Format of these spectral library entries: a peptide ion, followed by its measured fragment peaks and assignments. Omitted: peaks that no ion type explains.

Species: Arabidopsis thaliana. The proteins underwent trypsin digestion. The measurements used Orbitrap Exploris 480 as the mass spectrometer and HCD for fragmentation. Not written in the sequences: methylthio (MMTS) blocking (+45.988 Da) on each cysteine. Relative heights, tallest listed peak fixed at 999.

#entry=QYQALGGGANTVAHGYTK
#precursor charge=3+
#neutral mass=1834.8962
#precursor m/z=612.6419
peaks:
129.0661|71 (int GA), 129.1027|170 (y1-18), 130.0866|138 (y1-17)
136.0761|179 (immonium Y), 147.1132|200 (y1), 157.1340|118 (int AL-28)
172.0723|104 (int GGG), 172.1087|67 (int QA-28), 185.1287|64 (int AL)
186.0879|36 (int AN), 198.0876|57 (int NT-18), 200.1035|96 (int QA)
209.1035|37 (int AH), 216.0983|46 (int NT), 242.1504|50 (int ALG)
243.1094|129 (int GAN), 248.1613|175 (y2), 264.1351|401 (a2)
274.1190|110 (b2-18), 275.1035|203 (b2-17), 292.1299|244 (b2)
313.1881|55 (int QAL), 338.6747|46 (y6^2+), 358.1513|53 (int HGY)
363.1674|49 (int YQA), 388.2098|44 (y7^2+), 402.1768|103 (b3-18)
403.1620|999 (b3-17), 411.2254|79 (y3), 420.1882|96 (b3)
429.1872|68 (int AHGY), 438.7332|60 (y8^2+), 468.2469|312 (y4)
473.2153|169 (b4-18), 474.1982|303 (b4-17), 487.2468|38 (y9-17^2+)
491.2255|55 (b4), 495.7545|91 (y9^2+), 522.7555|43 (y10-17^2+)
531.2723|53 (y10^2+), 559.7854|91 (y11^2+), 579.7848|50 (y12-17^2+)
586.3006|82 (b5-18), 587.2949|69 (y5-18), 588.2957|124 (y12^2+)
605.3052|345 (y5), 606.9712|49 (p-17^3+), 607.8011|126 (y13-18^2+)
608.2946|138 (y13-17^2+), 616.8060|561 (y13^2+), 643.3213|50 (b6-18)
658.3339|51 (y6-18), 664.3417|40 (y14-18^2+), 664.8373|51 (y14-17^2+)
665.3406|54 (y14-17^2+ iso1), 673.3477|161 (y14^2+), 676.3433|679 (y6)
700.3464|60 (b7-18), 708.8670|109 (y15^2+), 757.3613|165 (b8-18)
763.8882|79 (y16-18^2+), 764.3887|123 (y16-17^2+), 775.4127|334 (y7)
828.3982|107 (b9-18), 876.4597|283 (y8), 942.4455|80 (b10-18)
972.4938|49 (y9-18), 973.4762|67 (y9-17), 990.5038|275 (y9)
1043.4910|58 (b11-18), 1061.5354|51 (y10), 1118.5541|42 (y11)
1175.5820|53 (y12), 1213.5961|38 (b13-18), 1214.6007|56 (b13-18 iso1)
1232.6049|240 (y13)
$$$$
Certainty: 99%

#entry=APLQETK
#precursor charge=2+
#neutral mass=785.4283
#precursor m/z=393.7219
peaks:
129.1025|220 (y1-18), 130.0865|72 (y1-17), 141.1025|254 (a2)
147.1131|144 (y1), 169.0976|156 (b2), 183.1496|232 (int PL-28)
211.1445|91 (int PL), 230.1150|11 (int QE-28), 230.1509|43 (y2-18)
231.0982|13 (int ET), 240.0986|20 (int QE-18), 242.1505|79 (int LQ)
248.1612|312 (y2), 258.1091|49 (int QE), 282.1830|14 (b3)
309.6771|20 (y5^2+), 339.2032|83 (int PLQ), 341.1466|25 (int QET-18)
349.1984|31 (y6-18^2+), 349.6912|43 (y6-17^2+), 358.2035|999 (y6^2+)
359.1580|27 (int QET), 359.1934|107 (y3-18), 371.1935|37 (int LQE)
377.2039|95 (y3), 468.2464|114 (int PLQE), 472.2416|23 (int LQET)
487.2526|117 (y4-18), 488.2343|148 (y4-17), 505.2625|270 (y4)
539.2842|14 (b5), 569.2938|33 (int PLQET), 600.3365|26 (y5-18)
618.3469|618 (y5), 697.3865|11 (y6-18), 715.3994|269 (y6)
$$$$
Certainty: 99%

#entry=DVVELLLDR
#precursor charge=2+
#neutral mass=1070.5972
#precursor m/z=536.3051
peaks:
175.1194|360 (y1), 187.1081|999 (a2), 201.1234|84 (int VE-28)
215.1036|512 (b2), 229.1190|240 (int VE), 290.1468|125 (y2)
403.2299|140 (y3), 516.3160|296 (y4), 629.4008|515 (y5)
758.4431|659 (y6), 857.5104|612 (y7)
$$$$
Certainty: 99%

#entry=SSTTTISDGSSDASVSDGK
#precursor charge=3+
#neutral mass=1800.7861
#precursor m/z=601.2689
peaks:
129.1028|173 (y1-18), 130.0866|96 (y1-17), 145.0611|93 (int GS)
147.0768|266 (a2), 147.1135|157 (y1), 157.0613|163 (b2-18)
159.0770|113 (int AS), 161.0923|57 (int ST-28), 173.0564|40 (int DG)
175.0719|355 (b2), 175.1085|73 (int TT-28), 185.0925|185 (int TT-18)
186.1241|76 (y2-18), 187.0722|43 (int DA), 187.1085|86 (y2-17)
187.1448|226 (int TI-28), 189.0879|62 (int ST), 203.0667|291 (int SD)
203.1029|82 (int TT), 204.1348|482 (y2), 215.1399|64 (int TI)
256.0936|63 (int SDA-18), 258.1090|222 (b3-18), 260.0884|162 (int SDG)
274.1045|127 (int SDA), 319.1625|238 (y3), 347.1213|93 (int SDGS)
359.1564|158 (b4-18), 361.1361|65 (int SSDA), 373.1736|65 (int ISDG)
406.1946|718 (y4), 460.2038|279 (b5-18), 505.2628|403 (y5)
573.2959|95 (b6-18), 574.2843|62 (y6-18), 592.2958|999 (y6)
663.3333|650 (y7), 760.3457|51 (y8-18), 778.3596|513 (y8)
847.3787|100 (y9-18), 865.3918|429 (y9), 952.4205|125 (y10)
991.4346|51 (y11-18), 1009.4484|187 (y11), 1124.4762|105 (y12)
1193.5035|98 (y13-18), 1211.5068|136 (y13)
$$$$
Certainty: 99%